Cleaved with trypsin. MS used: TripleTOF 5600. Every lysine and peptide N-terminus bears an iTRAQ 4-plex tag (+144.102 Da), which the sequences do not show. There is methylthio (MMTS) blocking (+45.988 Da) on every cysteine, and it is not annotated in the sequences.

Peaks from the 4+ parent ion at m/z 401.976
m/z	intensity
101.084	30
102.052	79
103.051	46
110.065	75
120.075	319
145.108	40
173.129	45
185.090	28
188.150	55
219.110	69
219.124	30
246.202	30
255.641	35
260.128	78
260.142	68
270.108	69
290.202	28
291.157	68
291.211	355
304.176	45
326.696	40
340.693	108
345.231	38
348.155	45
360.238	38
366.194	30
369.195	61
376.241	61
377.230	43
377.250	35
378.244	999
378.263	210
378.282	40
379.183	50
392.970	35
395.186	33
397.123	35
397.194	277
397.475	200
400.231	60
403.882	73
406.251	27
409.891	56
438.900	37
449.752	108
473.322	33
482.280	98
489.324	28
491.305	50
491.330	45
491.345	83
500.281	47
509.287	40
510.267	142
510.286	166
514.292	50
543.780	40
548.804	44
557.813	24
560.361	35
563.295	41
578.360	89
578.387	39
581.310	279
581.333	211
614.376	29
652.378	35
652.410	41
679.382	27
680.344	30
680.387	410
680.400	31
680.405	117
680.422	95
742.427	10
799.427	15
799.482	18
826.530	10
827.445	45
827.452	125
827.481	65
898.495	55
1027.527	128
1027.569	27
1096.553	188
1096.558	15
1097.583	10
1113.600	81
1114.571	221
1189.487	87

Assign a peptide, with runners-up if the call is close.
* DHLAVFAESLSK, 99%

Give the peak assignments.
145.108 intact tag, 219.110 internal FA, 255.641 b3^2, 291.157 b4^2, 291.211 y1, 340.693 b5^2, 348.155 internal FAE, 360.238 y2-H2O, 369.195 a2, 378.244 y2, 379.183 b2-H2O, 397.194 b2, 397.475 prec-H2O^4, 449.752 b7^2, 473.322 y3-H2O, 482.280 a3, 491.330 y3, 510.286 b3, 560.361 y4-H2O, 563.295 b4-H2O, 578.360 y4, 581.310 b4, 680.387 b5, 827.452 b6, 898.495 b7, 1027.527 b8, 1096.553 b9-H2O, 1114.571 b9

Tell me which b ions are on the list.
b2, b3, b4, b5, b6, b7, b8 and b9.

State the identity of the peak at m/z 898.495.
The ion at m/z 898.495 is b7, corresponding to the first 7 residues (DHLAVFA), charge 1+.

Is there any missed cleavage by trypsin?
None.

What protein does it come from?
Eukaryotic translation initiation factor 3 subunit A (TIF3A1, Q9LD55), residues 520 to 531 (other genes whose proteins hold it: 3).